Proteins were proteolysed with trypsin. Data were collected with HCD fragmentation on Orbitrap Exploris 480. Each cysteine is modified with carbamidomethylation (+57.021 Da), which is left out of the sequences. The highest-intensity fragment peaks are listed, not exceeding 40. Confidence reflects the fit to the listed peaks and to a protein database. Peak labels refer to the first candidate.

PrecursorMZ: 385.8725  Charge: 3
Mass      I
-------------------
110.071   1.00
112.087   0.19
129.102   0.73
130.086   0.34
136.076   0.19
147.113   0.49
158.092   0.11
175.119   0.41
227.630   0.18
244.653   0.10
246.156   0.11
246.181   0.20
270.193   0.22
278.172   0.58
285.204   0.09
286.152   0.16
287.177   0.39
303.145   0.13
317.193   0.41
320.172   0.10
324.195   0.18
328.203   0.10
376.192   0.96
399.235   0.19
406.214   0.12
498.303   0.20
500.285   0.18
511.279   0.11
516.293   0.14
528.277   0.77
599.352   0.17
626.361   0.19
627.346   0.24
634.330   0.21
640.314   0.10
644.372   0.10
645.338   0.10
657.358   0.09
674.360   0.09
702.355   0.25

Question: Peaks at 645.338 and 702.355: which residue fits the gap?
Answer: The gap is 57.017, which matches glycine (G), residue mass 57.021.

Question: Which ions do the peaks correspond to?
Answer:
175.119  y1
246.156  y2
317.193  y3
227.630  y4 2+
511.279  y5
640.314  y6
320.172  b2
516.293  b4
645.338  b5
702.355  b6
158.092  y1-NH3
303.145  b2-NH3
674.360  a6
110.071  H immonium
112.087  R-NH3 immonium
136.076  Y immonium

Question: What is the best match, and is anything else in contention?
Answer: YRPVEGHAAR - 0.99

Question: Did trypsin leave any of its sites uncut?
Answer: There are none.